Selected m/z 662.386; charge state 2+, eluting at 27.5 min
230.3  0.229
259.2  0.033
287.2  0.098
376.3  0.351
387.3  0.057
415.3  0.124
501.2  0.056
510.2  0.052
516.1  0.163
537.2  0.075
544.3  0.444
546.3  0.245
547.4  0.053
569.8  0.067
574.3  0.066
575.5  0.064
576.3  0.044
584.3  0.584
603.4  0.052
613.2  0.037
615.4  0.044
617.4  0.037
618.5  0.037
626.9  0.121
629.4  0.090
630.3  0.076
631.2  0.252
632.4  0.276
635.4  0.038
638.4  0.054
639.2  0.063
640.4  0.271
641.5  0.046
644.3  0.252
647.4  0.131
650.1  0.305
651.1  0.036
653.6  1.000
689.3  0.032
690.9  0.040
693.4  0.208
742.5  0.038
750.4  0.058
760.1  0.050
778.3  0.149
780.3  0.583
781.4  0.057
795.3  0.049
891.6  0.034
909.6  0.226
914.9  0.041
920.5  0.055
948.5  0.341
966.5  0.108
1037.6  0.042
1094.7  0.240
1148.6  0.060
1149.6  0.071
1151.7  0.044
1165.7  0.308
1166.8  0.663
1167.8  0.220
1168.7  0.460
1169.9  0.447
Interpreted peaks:
ion	m/z
y1	376.3
y2	546.3
y3	693.4
y4	780.3
y5	909.6
y6	1037.6
b1	287.2
b2	415.3
b3	544.3
b4	631.2
b5	778.3
b6	948.5
y5-H2O	891.6
b4-H2O	613.2
a1	259.2
a2	387.3
a3	516.1
a4	603.4
a5	750.4
a6	920.5
precursor-H2O++	653.6
y2 M+1	547.4
y4 M+1	781.4
Ranking:
1) [TMT6plex]-GQESFK[Acetyl]K[TMT6plex]: secure, 99%
Mods: a TMT 6/10/11-plex tag on the N-terminus, acetylation on K6 and a TMT 6/10/11-plex tag on K7
Elemental formula: C54[13C]8H100N12[15N]2O17
Matched intensity: 44%
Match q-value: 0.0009
Neutral mass: 1322.757 Da
Stretches of unproven order: none

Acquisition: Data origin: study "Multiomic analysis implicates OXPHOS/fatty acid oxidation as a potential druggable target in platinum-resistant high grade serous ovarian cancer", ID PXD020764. The sample was obtained from Homo sapiens. Cell lysates digested, acetyl-lysine peptides enriched with an antibody, TMT-10plex labelled with a pooled bridge channel, analysed by LC-MS/MS on an Orbitrap Fusion. Recorded for this sample: material: cells; health: high grade serous ovarian cancer; extract: acetyl-lysine peptide enrichment (acetylome); multiplexed conditions: cell line pairs (platinum-sensitive and resistant), carboplatin 8 h, 24 h or vehicle, plus bridge channel. Protease: trypsin. Mass spectrometer Orbitrap Fusion, fragmentation CID. MS2 resolution: low (0.5 m/z tolerance).